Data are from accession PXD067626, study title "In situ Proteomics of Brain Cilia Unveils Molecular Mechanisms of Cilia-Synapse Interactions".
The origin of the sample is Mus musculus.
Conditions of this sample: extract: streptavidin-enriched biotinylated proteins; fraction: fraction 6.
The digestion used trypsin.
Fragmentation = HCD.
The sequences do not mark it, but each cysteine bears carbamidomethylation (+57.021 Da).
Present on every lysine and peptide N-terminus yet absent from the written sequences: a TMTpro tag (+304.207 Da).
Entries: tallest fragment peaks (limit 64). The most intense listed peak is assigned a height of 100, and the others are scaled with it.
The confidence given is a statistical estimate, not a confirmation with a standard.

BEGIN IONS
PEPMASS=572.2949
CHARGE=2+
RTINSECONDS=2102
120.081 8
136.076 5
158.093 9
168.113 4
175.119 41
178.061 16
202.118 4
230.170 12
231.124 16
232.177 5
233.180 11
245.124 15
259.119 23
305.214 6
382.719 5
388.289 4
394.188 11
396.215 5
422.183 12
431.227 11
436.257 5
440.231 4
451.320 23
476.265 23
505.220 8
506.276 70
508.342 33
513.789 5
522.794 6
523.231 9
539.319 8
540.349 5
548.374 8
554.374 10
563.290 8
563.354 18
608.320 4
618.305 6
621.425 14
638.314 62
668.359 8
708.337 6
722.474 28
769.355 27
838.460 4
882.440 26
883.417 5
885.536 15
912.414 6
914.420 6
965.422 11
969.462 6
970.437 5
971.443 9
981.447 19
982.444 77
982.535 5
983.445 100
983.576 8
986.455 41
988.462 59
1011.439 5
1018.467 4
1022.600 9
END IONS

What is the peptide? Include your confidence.
MSDMLSR
Confidence in the match: very likely, 90%
Other contenders: none

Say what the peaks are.
y4 (506.276); b3 (638.314); y1 (175.119); b4 (769.355); b5 (882.440); y2-NH3 (245.124); y1-NH3 (158.093); precursor-H2O²⁺ (563.290); b6 (969.462); tag ion (305.214); y6 (708.337); b1 (436.257)